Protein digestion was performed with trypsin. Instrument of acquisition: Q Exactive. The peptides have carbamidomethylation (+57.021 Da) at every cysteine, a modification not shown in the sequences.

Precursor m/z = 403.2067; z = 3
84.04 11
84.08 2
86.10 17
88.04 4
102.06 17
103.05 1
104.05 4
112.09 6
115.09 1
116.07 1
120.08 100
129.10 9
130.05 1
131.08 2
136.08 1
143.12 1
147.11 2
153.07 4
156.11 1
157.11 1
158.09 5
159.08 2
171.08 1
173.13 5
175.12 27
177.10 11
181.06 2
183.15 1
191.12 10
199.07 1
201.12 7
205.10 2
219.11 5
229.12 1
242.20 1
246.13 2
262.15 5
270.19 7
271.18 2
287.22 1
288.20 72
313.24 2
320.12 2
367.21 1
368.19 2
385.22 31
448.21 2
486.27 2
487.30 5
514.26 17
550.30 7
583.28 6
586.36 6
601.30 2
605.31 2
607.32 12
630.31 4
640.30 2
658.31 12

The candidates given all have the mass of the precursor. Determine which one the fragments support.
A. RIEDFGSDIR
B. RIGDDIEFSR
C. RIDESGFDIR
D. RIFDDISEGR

Choice C (RIDESGFDIR). The number of matched b and y ions is 4 for A, 3 for B, 9 for C and 3 for D.

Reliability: high
Marked peaks: {"F immonium": 120.08, "y2": 288.20, "b3": 385.22, "y1": 175.12, "b4": 514.26, "L/I immonium": 86.10, "E immonium": 102.06, "b6": 658.31, "y5": 607.32, "E-H2O immonium": 84.04, "int(GF-CO)": 177.10, "b2": 270.19, "y4": 550.30, "int(ID-CO)": 201.12, "b5-H2O": 583.28, "R-NH3 immonium": 112.09, "y1-NH3": 158.09, "D immonium": 88.04, "y2-NH3": 271.18, "a4": 486.27, "b6-H2O": 640.30, "b5": 601.30, "int(GF)": 205.10, "b3-NH3": 368.19, "int(GFD)": 320.12, "a2": 242.20, "b3-H2O": 367.21, "int(ID)": 229.12, "y1-H2O": 157.11}